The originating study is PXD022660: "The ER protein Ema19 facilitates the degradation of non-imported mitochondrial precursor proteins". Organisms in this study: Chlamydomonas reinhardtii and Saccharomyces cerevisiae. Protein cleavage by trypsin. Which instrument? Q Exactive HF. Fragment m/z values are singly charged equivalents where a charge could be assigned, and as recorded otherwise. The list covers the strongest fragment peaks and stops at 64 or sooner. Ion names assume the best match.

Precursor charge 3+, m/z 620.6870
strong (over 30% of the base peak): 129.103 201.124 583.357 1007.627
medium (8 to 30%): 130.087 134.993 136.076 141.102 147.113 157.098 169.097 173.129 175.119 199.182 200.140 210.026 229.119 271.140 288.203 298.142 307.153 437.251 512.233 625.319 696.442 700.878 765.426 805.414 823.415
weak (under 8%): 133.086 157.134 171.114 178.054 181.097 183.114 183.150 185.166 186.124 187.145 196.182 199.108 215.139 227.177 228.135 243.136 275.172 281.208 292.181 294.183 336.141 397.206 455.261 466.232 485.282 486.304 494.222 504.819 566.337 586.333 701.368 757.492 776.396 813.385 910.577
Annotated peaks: y1 +K (147.113), y4 +PNK (486.304), y5 +P (583.357), y5++ (292.181), y6 +L (696.442), y8 +TL (910.577), y9 +P (1007.627), b2 +DL (229.119), b4 +PA (397.206), b6 +EV (625.319), y1-H2O (129.103), y1-NH3 (130.087), y5-NH3 (566.337), a2 (201.124), PAE internal (298.142), PPNK internal (437.251), PAEVD internal (512.233)
Possible peptides:
1. DLPAEVDIPTLLPPNKK 99%
Chemical formula: C85H142N20O26
Calculated mass: 1859.0404 Da
Intensity explained: 49%
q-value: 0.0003
Protein: Phosphatidylinositol 4-kinase PIK1 (PIK1, P39104)
Residues: 476-492
Measured neutral mass: 1859.039 Da
Residues the ladder does not order: D1-L2, P3-A4, E5-V6, D7-I8, T10-L11, P14-K16